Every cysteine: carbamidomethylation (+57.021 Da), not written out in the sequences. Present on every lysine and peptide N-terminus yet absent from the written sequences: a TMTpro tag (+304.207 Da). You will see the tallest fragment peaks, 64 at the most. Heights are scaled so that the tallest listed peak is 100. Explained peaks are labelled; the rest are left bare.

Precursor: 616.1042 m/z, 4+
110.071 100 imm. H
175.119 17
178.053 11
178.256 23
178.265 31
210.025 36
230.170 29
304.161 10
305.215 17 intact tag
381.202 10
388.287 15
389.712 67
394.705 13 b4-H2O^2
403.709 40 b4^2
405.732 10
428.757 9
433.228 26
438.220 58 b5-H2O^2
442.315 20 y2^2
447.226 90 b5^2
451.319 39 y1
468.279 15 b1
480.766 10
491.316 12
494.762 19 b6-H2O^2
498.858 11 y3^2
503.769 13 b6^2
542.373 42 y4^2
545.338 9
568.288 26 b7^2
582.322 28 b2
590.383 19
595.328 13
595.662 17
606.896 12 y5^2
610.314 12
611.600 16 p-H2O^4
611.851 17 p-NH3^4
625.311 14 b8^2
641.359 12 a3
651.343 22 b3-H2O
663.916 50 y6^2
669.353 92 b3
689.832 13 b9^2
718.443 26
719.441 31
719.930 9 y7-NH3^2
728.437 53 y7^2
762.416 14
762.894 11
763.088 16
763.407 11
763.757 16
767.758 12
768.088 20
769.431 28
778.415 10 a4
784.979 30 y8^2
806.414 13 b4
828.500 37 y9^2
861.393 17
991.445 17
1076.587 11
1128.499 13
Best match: YNSHSLENESIKK
Estimated confidence: 99%
PTMs: only the fixed ones; Formula: C90[13C]21H180N22[15N]6O33; Share of listed intensity explained: 60%; Measured neutral mass: 2460.388 Da; Order not shown by the fragments: none

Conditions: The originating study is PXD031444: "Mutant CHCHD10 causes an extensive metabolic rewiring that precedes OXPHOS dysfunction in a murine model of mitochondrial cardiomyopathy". Material from Mus musculus was analysed. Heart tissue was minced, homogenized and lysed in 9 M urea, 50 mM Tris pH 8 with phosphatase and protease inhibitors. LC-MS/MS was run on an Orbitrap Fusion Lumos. Sample conditions: material: heart. Digestion protease: trypsin. Data were collected with HCD fragmentation on Orbitrap Fusion Lumos.